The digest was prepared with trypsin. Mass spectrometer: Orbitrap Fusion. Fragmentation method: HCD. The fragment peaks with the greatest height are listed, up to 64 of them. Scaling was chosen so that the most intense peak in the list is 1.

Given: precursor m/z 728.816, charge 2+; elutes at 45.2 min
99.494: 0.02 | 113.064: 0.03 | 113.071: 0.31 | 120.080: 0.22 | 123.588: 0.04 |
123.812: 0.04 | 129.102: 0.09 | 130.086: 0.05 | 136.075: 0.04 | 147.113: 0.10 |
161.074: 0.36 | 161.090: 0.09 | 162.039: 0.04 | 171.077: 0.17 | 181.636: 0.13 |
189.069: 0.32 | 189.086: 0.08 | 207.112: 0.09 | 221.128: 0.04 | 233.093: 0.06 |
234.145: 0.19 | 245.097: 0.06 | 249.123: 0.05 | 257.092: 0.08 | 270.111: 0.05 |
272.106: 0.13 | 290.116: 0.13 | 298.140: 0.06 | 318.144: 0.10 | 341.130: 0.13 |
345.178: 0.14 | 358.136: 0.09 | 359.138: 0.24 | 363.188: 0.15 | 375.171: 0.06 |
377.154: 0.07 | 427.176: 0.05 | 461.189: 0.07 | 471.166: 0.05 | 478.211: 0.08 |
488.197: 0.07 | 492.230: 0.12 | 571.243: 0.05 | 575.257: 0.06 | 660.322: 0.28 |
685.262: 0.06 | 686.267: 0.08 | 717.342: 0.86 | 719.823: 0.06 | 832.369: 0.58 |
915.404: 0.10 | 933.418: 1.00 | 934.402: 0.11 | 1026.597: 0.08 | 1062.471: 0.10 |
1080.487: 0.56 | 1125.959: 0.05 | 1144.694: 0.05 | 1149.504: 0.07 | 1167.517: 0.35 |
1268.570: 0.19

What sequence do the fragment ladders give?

The precursor at m/z 728.816 with charge 2+ has a neutral mass of 1455.617 Da.

The y series is read from the C-terminus and starts from water plus a proton (19.018):
y1 147.113: +128.095 = K
y2 234.145: +87.032 = S
y3 363.188: +129.043 = E
y4 492.230: +129.042 = E
y6 660.322: +168.092 = a gap that fits A + P (order open)
y7 717.342: +57.020 = G
y8 832.369: +115.027 = D
y9 933.418: +101.049 = T
y10 1080.487: +147.069 = F
y11 1167.517: +87.030 = S
y12 1268.570: +101.053 = T
From the last y ion up to MH+: 188.05 = a gap that fits G + M (order open)

Stepping through the b ions from the N-terminus, beginning from a proton (1.007):
b2 189.069: +188.062 = a gap that fits G + M, or S + T (order open)
b3 290.116: +101.047 = T
b4 377.154: +87.038 = S

Result: [gap 188.062]TSFTDG[gap 168.092]EESK, incomplete where a mass is shown.

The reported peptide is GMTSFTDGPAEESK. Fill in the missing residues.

188.062: GM, 188.062 by calculation
168.092: PA, 168.090 by calculation
Peptide mass: 1455.619 Da (calculated).

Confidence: firm
Peak identities: 933.418 (y9); 717.342 (y7); 832.369 (y8); 1080.487 (y10); 161.074 (a2); 1167.517 (y11); 189.069 (b2); 660.322 (y6); 359.138 (b4-H2O); 120.080 (Imm-F); 1268.570 (y12); 234.145 (y2); 171.077 (internal TS-H2O); 363.188 (y3); 345.178 (y3-H2O); 272.106 (b3-H2O); 290.116 (b3); 492.230 (y4); 1062.471 (y10-H2O); 147.113 (y1); 915.404 (y9-H2O); 129.102 (y1-H2O); 189.086 (internal TS); 377.154 (b4); 1149.504 (y11-H2O); 575.257 (y11-H2O++); 233.093 (internal MT); 298.140 (internal PAE); 270.111 (internal DGP); 249.123 (internal FT); 130.086 (y1-NH3); 221.128 (internal FT-CO)